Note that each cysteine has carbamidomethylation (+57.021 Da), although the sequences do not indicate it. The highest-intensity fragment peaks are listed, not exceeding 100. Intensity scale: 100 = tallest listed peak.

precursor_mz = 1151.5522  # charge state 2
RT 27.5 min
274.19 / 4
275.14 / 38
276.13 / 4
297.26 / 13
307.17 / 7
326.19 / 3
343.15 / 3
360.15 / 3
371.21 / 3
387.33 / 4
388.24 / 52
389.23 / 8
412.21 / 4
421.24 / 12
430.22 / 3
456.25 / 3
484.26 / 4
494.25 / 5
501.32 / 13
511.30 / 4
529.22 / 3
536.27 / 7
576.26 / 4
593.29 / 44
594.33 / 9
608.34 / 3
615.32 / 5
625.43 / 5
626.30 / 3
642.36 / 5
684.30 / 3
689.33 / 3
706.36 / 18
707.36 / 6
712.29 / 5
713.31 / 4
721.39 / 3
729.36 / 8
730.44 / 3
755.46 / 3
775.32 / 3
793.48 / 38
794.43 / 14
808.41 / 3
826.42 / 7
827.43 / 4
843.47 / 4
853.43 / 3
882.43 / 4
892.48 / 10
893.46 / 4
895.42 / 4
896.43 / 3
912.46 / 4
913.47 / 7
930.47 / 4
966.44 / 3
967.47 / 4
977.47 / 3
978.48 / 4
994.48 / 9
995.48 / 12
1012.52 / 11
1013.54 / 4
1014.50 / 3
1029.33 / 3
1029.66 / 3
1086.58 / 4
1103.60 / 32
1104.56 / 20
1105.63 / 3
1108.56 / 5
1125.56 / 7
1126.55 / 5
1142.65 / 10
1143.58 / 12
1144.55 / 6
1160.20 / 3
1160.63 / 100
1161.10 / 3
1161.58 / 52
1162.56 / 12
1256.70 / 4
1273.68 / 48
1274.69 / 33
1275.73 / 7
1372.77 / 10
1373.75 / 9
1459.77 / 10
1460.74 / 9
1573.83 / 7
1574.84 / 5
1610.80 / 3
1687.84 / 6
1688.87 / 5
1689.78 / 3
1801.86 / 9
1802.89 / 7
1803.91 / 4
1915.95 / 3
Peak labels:
m/z 307.17: y2 +CK
m/z 421.24: y3 +N
m/z 536.27: y4 +D
m/z 593.29: y5 +G
m/z 706.36: y6 +I
m/z 793.48: y7 +S
m/z 892.48: y8 +V
m/z 1103.60: y10 +PN
m/z 1160.63: y11 +G
m/z 1273.68: y12 +I
m/z 1372.77: y13 +V
m/z 1459.77: y14 +S
m/z 1573.83: y15 +N
m/z 1687.84: y16 +N
m/z 1801.86: y17 +N
m/z 275.14: b2 +NC
m/z 388.24: b3 +I
m/z 501.32: b4 +I
m/z 615.32: b5 +N
m/z 729.36: b6 +N
m/z 843.47: b7 +N
m/z 930.47: b8 +S
m/z 1029.66: b9 +V
m/z 576.26: y5-NH3
m/z 689.33: y6-NH3
m/z 775.32: y7-H2O
m/z 1086.58: y10-NH3
m/z 1256.70: y12-NH3
m/z 371.21: b3-NH3
m/z 484.26: b4-NH3
m/z 712.29: b6-NH3
m/z 826.42: b7-NH3
m/z 912.46: b8-H2O
m/z 913.47: b8-NH3
m/z 1012.52: b9-NH3
m/z 1125.56: b10-NH3
m/z 360.15: a3
m/z 389.23: b3 M+1
m/z 594.33: y5 M+1
m/z 707.36: y6 M+1
m/z 794.43: y7 M+1
m/z 827.43: b7-NH3 M+1
m/z 893.46: y8 M+1
m/z 1013.54: b9-NH3 M+1
m/z 1104.56: y10 M+1
m/z 1126.55: b10-NH3 M+1
m/z 1274.69: y12 M+1
m/z 1373.75: y13 M+1
m/z 1460.74: y14 M+1
m/z 1574.84: y15 M+1
m/z 1688.87: y16 M+1
m/z 1802.89: y17 M+1
What it could be:
1. NCIINNNSVIGPNVSIGDNCK, 99%
Monoisotopic mass: 2301.0842 Da | Mass error: +2.5 ppm | Matched intensity: 72% | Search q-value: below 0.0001 | Protein match: Glucose-1-phosphate thymidyltransferase (Nmar_0124, A9A1Q3) | Residues: 277-297 | Residues the ladder does not order: N1-C2, P12-N13, C20-K21

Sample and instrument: Source species: Nitrosopumilus maritimus SCM1. The sample: strain: SCM1; material: whole cells; medium: trace metal clean medium with 1 mM ammonia. Digestion: trypsin. Instrument of acquisition: Orbitrap Fusion. Fragments were measured at unit resolution, so match them within 0.5 m/z.